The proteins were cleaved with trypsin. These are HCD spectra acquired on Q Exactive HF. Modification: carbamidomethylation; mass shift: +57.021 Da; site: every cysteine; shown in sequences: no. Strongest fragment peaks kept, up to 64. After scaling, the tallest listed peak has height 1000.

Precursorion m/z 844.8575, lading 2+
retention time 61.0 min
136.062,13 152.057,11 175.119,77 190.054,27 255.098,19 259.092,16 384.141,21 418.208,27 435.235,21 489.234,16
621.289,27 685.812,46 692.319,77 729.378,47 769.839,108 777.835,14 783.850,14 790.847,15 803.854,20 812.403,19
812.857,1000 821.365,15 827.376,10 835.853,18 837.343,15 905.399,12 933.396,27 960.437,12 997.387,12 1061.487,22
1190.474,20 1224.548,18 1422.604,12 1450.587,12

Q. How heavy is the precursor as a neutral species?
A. Mass (neutral) 1687.700 Da, computed as (m/z − 1.00728) × 2.

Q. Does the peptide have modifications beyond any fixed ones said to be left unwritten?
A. Yes, report acetylation on the N-terminus and oxidation on M1.

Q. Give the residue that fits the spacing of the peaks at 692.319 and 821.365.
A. The observed gap, 129.046, agrees with the residue mass of glutamate (E), 129.043.

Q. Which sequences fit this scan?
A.
#1 (ac)-M(ox)EEYTREPCPYR - very strong, 99%

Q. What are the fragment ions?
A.
m/z 812.857: precursor-CH4SO++
m/z 175.119: y1
m/z 692.319: y5
m/z 685.812: y10++
m/z 418.208: y3-NH3
m/z 933.396: b7-CH4SO
m/z 621.289: y9++
m/z 190.054: b1
m/z 1061.487: y8-NH3
m/z 435.235: y3
m/z 384.141: b3-CH4SO
m/z 1190.474: b9-CH4SO
m/z 255.098: b2-CH4SO
m/z 1224.548: y9-NH3
m/z 835.853: precursor-H2O++
m/z 489.234: y7++
m/z 821.365: y6
m/z 1450.587: b11-CH4SO
m/z 960.437: y7-NH3
m/z 997.387: b7

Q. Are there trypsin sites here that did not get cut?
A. The enzyme failed to cut after R6, giving a count of 1.

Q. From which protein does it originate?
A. Probable mitochondrial import inner membrane translocase subunit tim-17B.1 (timm-17B.1, O44477, Caenorhabditis elegans), residues 1 to 12.

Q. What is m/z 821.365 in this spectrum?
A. m/z 821.365: y6, the last 6 residues (EPCPYR), charge 1+.

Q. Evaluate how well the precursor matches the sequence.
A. The deviation from the calculated m/z of 844.8558 is +2.0 ppm.